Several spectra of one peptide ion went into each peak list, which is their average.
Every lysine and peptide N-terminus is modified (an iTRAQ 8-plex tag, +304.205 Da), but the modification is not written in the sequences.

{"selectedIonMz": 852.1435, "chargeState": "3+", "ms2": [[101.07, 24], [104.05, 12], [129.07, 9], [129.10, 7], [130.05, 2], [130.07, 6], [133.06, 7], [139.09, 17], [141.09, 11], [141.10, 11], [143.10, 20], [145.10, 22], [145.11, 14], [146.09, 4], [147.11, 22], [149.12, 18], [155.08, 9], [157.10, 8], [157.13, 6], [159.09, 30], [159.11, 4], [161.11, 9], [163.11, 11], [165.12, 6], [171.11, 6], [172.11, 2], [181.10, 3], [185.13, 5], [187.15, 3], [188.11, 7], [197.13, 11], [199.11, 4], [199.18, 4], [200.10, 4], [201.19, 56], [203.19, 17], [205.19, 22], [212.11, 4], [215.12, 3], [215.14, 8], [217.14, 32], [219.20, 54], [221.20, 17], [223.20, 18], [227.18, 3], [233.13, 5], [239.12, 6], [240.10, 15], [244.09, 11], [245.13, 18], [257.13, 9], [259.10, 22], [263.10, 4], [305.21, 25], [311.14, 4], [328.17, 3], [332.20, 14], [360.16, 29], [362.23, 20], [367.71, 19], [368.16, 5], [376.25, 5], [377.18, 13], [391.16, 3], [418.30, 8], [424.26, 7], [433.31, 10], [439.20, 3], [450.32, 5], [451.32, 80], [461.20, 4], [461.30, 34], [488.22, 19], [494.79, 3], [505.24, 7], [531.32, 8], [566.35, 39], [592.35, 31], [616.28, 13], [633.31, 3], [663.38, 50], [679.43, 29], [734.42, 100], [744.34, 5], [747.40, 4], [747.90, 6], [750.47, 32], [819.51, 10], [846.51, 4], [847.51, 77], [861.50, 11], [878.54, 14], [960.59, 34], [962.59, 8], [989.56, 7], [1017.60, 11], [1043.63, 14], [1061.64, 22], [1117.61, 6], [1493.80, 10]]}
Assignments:
y(1) 451.32
y(2) 566.35
y(3) 679.43
y(4) 750.47
y(5) 878.54
y(10) 1493.80
y(10)^2 747.40
b(1) 362.23
b(2) 461.30
b(3) 592.35
b(4) 663.38
b(5) 734.42
b(6) 847.51
b(7) 960.59
b(8) 1061.64
y(5)-17 861.50
y(6)-17 989.56
y(6)-18^2 494.79
y(7)-17 1117.61
b(8)-18 1043.63
a(2) 433.31
a(6) 819.51
internal AL-28 157.13
internal TP-28 171.11
internal QA-28 172.11
internal TP-18 181.10
internal AL 185.13
internal LT-28 187.15
internal LT-18 197.13
internal TP 199.11
internal LL-28 199.18
internal QA 200.10
internal LT 215.14
internal PF-28 217.14
internal LL 227.18
internal DQ 244.09
internal PF 245.13
internal QQ 257.13
internal FD 263.10
internal QQA 328.17
internal PFD 360.16
internal FDQ 391.16
internal TPFD 461.20
internal PFDQ 488.22
internal PFDQQ 616.28
internal PFDQQQ 744.34
immonium Q 101.07
immonium M 104.05
tag ion 305.21
y(10)^2+i 747.90
Top hit: GVMAALLTPFDQQQALDK - confident
Modified residues: only the fixed ones | Formula: C100[13C]14H188N28[15N]2O33S | Share of listed intensity explained: 60% | Bonds covered: 13 of 17 | Residues the ladder does not order: P9-Q13

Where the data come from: Organism: Escherichia coli. Fragmentation was done with HCD.